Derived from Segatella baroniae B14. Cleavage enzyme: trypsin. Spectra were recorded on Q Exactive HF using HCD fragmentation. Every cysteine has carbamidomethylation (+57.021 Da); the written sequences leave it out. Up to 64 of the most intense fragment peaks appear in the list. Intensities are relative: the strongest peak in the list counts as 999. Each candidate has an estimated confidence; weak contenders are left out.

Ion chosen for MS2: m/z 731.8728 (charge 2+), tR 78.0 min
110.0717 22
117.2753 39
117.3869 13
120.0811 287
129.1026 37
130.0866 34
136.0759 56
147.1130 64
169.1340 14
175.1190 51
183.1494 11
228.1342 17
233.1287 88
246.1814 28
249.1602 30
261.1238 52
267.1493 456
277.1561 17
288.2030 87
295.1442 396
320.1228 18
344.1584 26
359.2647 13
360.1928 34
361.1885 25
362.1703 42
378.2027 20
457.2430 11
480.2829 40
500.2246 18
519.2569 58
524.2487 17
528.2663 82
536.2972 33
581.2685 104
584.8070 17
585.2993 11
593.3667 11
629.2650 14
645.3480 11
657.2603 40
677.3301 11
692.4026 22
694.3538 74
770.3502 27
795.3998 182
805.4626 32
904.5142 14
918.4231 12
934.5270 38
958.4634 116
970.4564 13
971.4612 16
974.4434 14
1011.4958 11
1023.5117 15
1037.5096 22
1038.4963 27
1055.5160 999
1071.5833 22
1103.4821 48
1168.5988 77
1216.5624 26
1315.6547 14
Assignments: 175.1190 is y1, 524.2487 is y4, 581.2685 is y5, 694.3538 is y6, 795.3998 is y7, 958.4634 is y8, 1055.5160 is y9, 528.2663 is y9^2+, 1168.5988 is y10, 584.8070 is y10^2+, 295.1442 is b2, 344.1584 is y3-17, 677.3301 is y6-17, 1037.5096 is y9-18, 1038.4963 is y9-17, 519.2569 is y9-18^2+, 267.1493 is a2, 233.1287 is internal PY-28, 261.1238 is internal PY, 360.1928 is internal YTL-18, 362.1703 is internal PYT, 378.2027 is internal YTL, 120.0811 is F immonium, 136.0759 is Y immonium
Match: FFIPYTLGYGER (0.99)
Theoretical neutral mass: 1461.7293 Da | Precursor mass error: +1.2 ppm | From protein: Peptidyl-prolyl cis-trans isomerase (fklB, D8DZT3) | Neutral mass: 1461.731 Da